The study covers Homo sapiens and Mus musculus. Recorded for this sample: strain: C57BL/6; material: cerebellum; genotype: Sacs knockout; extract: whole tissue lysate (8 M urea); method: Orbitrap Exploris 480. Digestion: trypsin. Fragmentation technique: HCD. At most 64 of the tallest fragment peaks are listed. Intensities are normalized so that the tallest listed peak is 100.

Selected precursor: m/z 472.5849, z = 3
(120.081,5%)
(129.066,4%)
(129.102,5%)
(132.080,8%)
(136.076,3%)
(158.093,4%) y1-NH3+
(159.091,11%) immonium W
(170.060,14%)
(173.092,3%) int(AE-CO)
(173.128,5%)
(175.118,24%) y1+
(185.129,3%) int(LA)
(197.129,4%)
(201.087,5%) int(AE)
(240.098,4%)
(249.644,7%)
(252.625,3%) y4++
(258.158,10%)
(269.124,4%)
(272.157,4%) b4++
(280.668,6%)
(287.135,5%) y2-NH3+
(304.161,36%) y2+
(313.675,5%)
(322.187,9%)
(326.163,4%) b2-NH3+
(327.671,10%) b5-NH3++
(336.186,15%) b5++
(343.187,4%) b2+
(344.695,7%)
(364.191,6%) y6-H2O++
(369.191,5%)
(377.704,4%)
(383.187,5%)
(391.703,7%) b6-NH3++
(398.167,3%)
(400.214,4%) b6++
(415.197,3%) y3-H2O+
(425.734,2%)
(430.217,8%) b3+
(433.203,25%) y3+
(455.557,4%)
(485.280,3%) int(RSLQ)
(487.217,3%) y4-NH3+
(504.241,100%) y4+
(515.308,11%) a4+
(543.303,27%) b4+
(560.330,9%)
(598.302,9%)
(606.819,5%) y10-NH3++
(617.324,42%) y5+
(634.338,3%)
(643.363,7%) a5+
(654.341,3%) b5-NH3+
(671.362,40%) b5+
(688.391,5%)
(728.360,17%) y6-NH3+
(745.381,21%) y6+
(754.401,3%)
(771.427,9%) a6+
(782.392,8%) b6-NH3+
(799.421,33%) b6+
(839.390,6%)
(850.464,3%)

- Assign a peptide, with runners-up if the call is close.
  WRSLQQLAEER
Estimated probability: 99%